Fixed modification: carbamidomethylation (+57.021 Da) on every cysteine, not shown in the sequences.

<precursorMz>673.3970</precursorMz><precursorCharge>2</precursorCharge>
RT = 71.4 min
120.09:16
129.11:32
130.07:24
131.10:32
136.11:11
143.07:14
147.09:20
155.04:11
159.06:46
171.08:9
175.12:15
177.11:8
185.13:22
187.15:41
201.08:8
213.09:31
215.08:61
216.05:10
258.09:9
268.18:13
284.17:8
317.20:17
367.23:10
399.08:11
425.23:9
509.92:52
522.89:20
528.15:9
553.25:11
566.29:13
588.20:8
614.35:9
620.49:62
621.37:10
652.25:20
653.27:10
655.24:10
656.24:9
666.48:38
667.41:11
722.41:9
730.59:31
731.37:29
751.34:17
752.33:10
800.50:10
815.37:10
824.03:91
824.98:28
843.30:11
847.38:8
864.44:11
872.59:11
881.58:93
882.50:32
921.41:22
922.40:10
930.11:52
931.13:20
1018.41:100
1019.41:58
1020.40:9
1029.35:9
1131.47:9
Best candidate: TLIPGLVVQYSR
Conf.: 0.99
Could also be: none in contention
Modifications: none; Calculated mass: 1344.7765 Da; Precursor mass error: +2.2 ppm; Cleavages seen: 8 of 11; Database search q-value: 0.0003; Species: Exaiptasia diaphana; Precursor neutral mass: 1344.779 Da; Stretches of unproven order: T1-L2, Q9-S11
Ions assigned:
- y1, 175.12
- y4, 553.25
- y5, 652.25
- y6, 751.34
- y7, 864.44
- y8, 921.41
- y9, 1018.41
- y9 2+, 509.92
- y10, 1131.47
- y10 2+, 566.29
- b2, 215.08
- b4, 425.23
- y7-NH3, 847.38
- a2, 187.15
- Y immonium, 136.11
- y5 iso1, 653.27
- y6 iso1, 752.33
- y8 iso1, 922.40
- y9 iso1, 1019.41

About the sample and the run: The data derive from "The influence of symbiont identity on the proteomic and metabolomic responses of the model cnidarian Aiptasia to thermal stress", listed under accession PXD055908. Species sampled: Exaiptasia diaphana. The protease used was trypsin. Instrument: Orbitrap Fusion Lumos (fragmentation by HCD). Fragment m/z values are accurate only to about 0.5.